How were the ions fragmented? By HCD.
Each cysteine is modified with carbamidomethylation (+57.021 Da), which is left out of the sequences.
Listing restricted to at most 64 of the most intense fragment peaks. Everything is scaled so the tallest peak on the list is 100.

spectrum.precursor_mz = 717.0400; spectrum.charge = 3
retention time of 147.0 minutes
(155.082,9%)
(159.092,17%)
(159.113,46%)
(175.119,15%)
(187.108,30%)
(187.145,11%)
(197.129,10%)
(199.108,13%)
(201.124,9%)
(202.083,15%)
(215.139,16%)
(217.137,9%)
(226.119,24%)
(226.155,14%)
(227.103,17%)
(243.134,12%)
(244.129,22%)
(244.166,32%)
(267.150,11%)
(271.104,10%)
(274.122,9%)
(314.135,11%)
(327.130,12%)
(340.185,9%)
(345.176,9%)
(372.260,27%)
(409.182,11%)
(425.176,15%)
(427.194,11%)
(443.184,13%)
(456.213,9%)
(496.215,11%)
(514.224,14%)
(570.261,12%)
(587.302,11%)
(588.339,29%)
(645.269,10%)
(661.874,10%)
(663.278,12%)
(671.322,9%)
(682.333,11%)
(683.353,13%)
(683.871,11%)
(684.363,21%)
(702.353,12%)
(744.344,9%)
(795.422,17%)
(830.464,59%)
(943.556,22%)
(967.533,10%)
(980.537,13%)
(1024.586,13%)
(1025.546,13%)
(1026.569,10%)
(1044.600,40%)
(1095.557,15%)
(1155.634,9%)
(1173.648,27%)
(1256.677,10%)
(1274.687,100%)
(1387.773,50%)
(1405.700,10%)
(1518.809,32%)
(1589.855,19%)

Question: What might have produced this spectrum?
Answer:
  VSGGSTAAMITETIIETDKPK [0.99]

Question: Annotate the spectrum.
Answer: y_11 at 1274.687, y_7 at 830.464, y_12 at 1387.773, a_2 at 159.113, y_9 at 1044.600, y_13 at 1518.809, y_2 at 244.166, b_2 at 187.108, y_5 at 588.339, y_10 at 1173.648, y_3 at 372.260, b_3-H2O at 226.119, b_3 at 244.129, y_8 at 943.556, y_14 at 1589.855, y_14(2+) at 795.422, int. IT at 215.139, int. SGG at 202.083, y_2-H2O at 226.155, int. IE at 243.134, int. IT-CO at 187.145, int. IT-H2O at 197.129, y_11-H2O at 1256.677, y_9-H2O at 1026.569, int. AAM at 274.122, y_10-H2O at 1155.634, int. TDK at 345.176, b_9-H2O at 744.344

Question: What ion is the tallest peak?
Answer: The peak at m/z 1274.687 is y_11: the last 11 residues (TETIIETDKPK), charge 1+.

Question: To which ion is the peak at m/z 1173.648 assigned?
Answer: m/z 1173.648 represents y_10, namely the last 10 residues (ETIIETDKPK), charge 1+.

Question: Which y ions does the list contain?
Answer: y2, y3, y5, y7, y8, y9, y10, y11, y12, y13 and y14.